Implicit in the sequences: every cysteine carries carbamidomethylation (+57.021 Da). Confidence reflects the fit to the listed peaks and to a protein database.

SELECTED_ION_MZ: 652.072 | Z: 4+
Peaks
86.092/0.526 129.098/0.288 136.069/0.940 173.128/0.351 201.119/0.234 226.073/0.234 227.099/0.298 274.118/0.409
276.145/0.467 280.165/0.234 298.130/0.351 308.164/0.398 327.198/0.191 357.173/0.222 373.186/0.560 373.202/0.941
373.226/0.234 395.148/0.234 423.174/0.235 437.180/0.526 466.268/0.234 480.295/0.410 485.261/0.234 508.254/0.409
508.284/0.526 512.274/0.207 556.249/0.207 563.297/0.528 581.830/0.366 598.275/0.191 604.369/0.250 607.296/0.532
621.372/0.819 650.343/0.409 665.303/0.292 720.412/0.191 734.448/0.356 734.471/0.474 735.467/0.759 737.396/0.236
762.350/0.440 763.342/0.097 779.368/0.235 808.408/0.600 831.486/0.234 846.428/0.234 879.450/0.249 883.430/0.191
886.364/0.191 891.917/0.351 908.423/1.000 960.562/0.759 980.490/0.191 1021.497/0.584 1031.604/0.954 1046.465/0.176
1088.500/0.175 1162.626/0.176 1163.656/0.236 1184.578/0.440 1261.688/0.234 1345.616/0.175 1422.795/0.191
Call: SILGHILPEAMVCYLENYEPEK (99%)
Formula: C117H181N27O36S2
Matched intensity: 29%
Cleavages seen: 11 of 21
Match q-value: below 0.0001
Species: Homo sapiens
Neutral mass: 2604.259 Da
Labelled peaks: a2 (173.128); int(LEN) (357.173); y3 (373.202); a5 (480.295); b5 (508.284); b6 (621.372); y5 (665.303); b7 (734.448); y6 (779.368); b9 (960.562); y8 (1021.497); b10 (1031.604); b11 (1162.626); b12 (1261.688)

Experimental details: The sample originates from Homo sapiens. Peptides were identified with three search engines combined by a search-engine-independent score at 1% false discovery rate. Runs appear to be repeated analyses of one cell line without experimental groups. Conditions of this sample: strain: TIG-120; material: dermal fibroblast cells. Cleavage enzyme: trypsin. Which instrument? TripleTOF 5600.